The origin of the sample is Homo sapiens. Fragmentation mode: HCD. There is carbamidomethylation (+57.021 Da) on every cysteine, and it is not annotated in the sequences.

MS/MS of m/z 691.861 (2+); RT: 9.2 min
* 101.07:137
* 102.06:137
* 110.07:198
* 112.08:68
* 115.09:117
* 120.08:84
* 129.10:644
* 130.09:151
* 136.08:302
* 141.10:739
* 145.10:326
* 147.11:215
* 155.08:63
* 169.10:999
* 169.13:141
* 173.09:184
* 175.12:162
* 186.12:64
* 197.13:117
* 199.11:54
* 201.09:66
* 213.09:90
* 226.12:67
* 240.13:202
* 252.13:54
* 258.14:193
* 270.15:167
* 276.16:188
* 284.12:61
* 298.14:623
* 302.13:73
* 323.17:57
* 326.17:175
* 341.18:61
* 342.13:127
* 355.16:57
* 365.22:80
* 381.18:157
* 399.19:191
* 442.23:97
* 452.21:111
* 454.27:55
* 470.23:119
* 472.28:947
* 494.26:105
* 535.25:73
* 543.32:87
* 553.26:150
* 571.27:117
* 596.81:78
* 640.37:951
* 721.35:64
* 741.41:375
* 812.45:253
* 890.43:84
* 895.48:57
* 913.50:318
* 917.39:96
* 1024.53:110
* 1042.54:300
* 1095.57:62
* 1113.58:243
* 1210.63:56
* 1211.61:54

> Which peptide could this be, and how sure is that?
TAPAETATPAPVEK
Reliability: confident

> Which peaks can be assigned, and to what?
{"102.06": "imm E", "129.10": "y1-H2O", "130.09": "y1-NH3", "141.10": "internal AP-CO", "145.10": "a2", "147.11": "y1", "155.08": "b2-H2O", "169.10": "internal AP", "169.13": "internal PV-CO", "173.09": "b2", "197.13": "internal PV", "199.11": "internal TP", "201.09": "internal AE", "240.13": "internal APA", "252.13": "b3-H2O", "258.14": "y2-H2O", "270.15": "b3", "276.16": "y2", "284.12": "internal AET-H2O", "298.14": "internal PAE", "302.13": "internal AET", "323.17": "b4-H2O", "326.17": "internal PVE", "341.18": "b4", "365.22": "internal PAPV", "399.19": "internal PAET", "442.23": "a5", "452.21": "b5-H2O", "454.27": "y4-H2O", "470.23": "b5", "472.28": "y4", "494.26": "internal PAPVE", "553.26": "b6-H2O", "571.27": "b6", "596.81": "y12-H2O²⁺", "640.37": "y6", "741.41": "y7", "812.45": "y8", "913.50": "y9", "1024.53": "y10-H2O", "1042.54": "y10", "1095.57": "y11-H2O", "1113.58": "y11", "1210.63": "y12"}

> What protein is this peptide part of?
Histone H1.5 (H1-5, P16401), residues 4 to 17.

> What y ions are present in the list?
y1, y2, y4, y6, y7, y8, y9, y10, y11 and y12.

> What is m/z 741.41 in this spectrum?
The peak at m/z 741.41 belongs to y7, i.e. the last 7 residues (TPAPVEK), charge 1+.